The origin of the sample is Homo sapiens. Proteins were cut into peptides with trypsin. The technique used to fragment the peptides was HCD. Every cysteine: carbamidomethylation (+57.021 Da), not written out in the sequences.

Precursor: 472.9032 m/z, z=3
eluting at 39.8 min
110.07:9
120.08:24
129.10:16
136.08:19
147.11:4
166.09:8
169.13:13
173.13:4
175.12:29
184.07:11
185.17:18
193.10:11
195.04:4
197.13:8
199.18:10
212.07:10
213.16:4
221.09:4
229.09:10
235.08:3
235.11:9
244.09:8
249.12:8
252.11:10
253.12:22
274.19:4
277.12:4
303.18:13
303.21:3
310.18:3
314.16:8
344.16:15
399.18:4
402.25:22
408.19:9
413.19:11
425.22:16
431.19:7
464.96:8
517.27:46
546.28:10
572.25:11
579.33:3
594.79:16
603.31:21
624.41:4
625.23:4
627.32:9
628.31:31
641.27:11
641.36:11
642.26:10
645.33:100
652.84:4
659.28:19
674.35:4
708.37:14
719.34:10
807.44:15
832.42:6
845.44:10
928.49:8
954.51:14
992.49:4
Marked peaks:
y1 175.12
y2 274.19
y3 402.25
y4 517.27
y5 645.33
y7 845.44
y8 992.49
y9^2 546.28
b2 229.09
b4 425.22
b5 572.25
b6 659.28
y5-H2O 627.32
y5-NH3 628.31
y5-H2O^2 314.16
y8-CH4SO 928.49
b2-NH3 212.07
b4-NH3 408.19
b6-H2O 641.27
b6-NH3 642.26
b7-CH4SO 708.37
internal PV-CO 169.13
internal PV 197.13
internal QD 244.09
internal PVM(+15.99) 344.16
internal PVM(+15.99)S 431.19
Leading candidate: NNPVM(+15.99)SLQDQVR, almost certain, 99%
Formula: C57H97N19O21S; Backbone bonds with an ion: 10 of 11; Protein: Heparan sulfate 2-O-sulfotransferase 1 (HS2ST1, Q7LGA3); Taxon: Homo sapiens; Neutral mass: 1415.688 Da; Order not shown by the fragments: none